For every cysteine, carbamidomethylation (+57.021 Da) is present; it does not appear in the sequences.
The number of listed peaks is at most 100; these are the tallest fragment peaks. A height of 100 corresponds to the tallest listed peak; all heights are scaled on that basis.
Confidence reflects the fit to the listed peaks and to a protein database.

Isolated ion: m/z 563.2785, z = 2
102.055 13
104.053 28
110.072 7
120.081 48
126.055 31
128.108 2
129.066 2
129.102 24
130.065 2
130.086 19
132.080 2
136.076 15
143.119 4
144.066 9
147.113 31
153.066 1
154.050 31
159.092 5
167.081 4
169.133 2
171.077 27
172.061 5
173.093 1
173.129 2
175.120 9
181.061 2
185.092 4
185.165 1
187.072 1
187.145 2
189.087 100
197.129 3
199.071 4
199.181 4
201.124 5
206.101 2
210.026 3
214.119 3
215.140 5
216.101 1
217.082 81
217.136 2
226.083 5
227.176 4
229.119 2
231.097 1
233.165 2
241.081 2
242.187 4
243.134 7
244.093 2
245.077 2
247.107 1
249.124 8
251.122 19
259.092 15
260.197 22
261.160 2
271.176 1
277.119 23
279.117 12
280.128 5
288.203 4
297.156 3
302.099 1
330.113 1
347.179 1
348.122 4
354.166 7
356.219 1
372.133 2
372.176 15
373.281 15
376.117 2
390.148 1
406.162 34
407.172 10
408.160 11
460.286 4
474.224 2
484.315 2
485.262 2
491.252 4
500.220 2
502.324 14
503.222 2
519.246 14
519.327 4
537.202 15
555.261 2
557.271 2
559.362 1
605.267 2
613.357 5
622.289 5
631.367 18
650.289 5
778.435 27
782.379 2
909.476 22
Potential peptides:
- SEMFEELLK (confidence 0.99)
Calculated mass: 1124.5424 Da | Mass error: +0.1 ppm | Matched intensity: 72% | Taxon: Homo sapiens | Precursor neutral mass: 1124.542 Da
Marked peaks:
102.055	Imm-E
104.053	Imm-M
120.081	Imm-F
129.102	y1-H2O
130.086	y1-NH3
147.113	y1
189.087	a2
199.071	b2-H2O
199.181	int LL-CO
215.140	int EL-CO
217.082	b2
227.176	int LL
231.097	int EE-CO
241.081	int EE-H2O
242.187	y2-H2O
243.134	int EL
249.124	int FE-CO
251.122	int MF-CO
259.092	int EE
260.197	y2
277.119	int FE
279.117	int MF
330.113	b3-H2O
348.122	b3
354.166	int EEL-H2O
356.219	int ELL
372.176	int EEL
373.281	y3
390.148	int EMF-H2O
406.162	int FEE
408.160	int EMF
484.315	y4-H2O
485.262	int EELL
502.324	y4
519.246	int FEEL
537.202	int EMFE
613.357	y5-H2O
631.367	y5
778.435	y6
909.476	y7

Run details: Organism(s): Homo sapiens. Experimental condition: material: ejaculated spermatozoa. Proteins were cut into peptides with trypsin. Fragmentation technique: HCD.